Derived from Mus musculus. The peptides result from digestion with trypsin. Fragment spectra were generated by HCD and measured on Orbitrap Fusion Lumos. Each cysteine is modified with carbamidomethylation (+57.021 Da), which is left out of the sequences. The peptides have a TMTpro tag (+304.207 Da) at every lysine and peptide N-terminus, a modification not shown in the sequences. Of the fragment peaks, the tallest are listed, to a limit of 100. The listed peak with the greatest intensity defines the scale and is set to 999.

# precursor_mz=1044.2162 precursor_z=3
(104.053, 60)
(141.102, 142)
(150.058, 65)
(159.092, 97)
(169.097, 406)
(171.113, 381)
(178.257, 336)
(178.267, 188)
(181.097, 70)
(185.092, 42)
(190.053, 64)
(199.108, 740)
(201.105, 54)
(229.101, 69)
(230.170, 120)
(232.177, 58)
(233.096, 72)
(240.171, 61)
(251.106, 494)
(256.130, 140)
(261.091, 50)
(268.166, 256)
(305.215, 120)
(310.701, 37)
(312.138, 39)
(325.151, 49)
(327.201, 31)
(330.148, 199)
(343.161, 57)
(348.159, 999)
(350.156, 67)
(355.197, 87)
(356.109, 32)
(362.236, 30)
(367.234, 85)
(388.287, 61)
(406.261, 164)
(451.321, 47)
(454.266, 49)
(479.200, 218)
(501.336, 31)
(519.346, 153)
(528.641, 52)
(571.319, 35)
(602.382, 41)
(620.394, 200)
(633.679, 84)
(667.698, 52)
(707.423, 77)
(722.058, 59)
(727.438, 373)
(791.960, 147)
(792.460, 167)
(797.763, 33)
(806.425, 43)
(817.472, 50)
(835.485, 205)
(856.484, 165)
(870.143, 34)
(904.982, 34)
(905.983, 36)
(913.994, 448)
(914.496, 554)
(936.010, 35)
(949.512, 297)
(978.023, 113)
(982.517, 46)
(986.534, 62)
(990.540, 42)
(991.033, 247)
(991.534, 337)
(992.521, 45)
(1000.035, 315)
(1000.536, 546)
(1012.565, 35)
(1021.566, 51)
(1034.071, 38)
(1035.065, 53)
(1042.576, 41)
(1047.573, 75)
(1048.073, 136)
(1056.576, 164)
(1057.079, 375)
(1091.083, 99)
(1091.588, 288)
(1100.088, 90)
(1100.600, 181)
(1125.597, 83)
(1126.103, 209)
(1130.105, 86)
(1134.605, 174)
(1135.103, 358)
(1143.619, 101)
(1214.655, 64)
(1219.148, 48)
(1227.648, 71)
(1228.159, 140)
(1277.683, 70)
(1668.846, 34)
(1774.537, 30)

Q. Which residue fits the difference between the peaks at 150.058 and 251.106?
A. gap=101.048; residue=threonine (T); residue mass=101.048

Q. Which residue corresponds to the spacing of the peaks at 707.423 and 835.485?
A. Here the gap is 128.062, a match for glutamine (Q) with its residue mass of 128.059.

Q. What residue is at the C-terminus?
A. M (methionine).

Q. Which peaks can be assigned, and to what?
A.
150.058: y1 +M
251.106: y2 +T
348.159: y3 +P
479.200: y4 +M
406.261: b1 +T
519.346: b2 +I
620.394: b3 +T
707.423: b4 +S
835.485: b5 +Q
1021.566: b6 +W
727.438: b7²⁺ +K
791.960: b8²⁺ +E
856.484: b9²⁺ +E
913.994: b10²⁺ +D
949.512: b11²⁺ +A
1000.035: b12²⁺ +T
1056.576: b13²⁺ +L
1100.088: b14²⁺ +S
1143.619: b15²⁺ +S
1227.648: b17²⁺ +PA
233.096: y2-H2O
330.148: y3-H2O
501.336: b2-H2O
602.382: b3-H2O
817.472: b5-H2O
904.982: b10-H2O²⁺
991.033: b12-H2O²⁺
1047.573: b13-H2O²⁺
1048.073: b13-NH3²⁺
1091.083: b14-H2O²⁺
1091.588: b14-NH3²⁺
1134.605: b15-H2O²⁺
1135.103: b15-NH3²⁺
1219.148: b17-NH3²⁺
141.102: internal-PA-CO
169.097: internal-PA
171.113: internal-AV
181.097: internal-PT-H2O
185.092: internal-SP
199.108: internal-PT
201.105: internal-MP-CO
229.101: internal-MP
256.130: internal-SPA
268.166: internal-PAV
343.161: internal-SSPA
355.197: internal-SPAV
367.234: internal-PAVV
806.425: internal-KEED
104.053: immonium M
159.092: immonium W
305.215: tag ion
792.460: b8²⁺+i
914.496: b10²⁺+i
991.534: b12-H2O²⁺+i
1000.536: b12²⁺+i
1057.079: b13²⁺+i
1228.159: b17²⁺+i

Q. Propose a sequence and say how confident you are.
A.
#1 TITSQWKEEDATLSSPAVVMPTM, 99%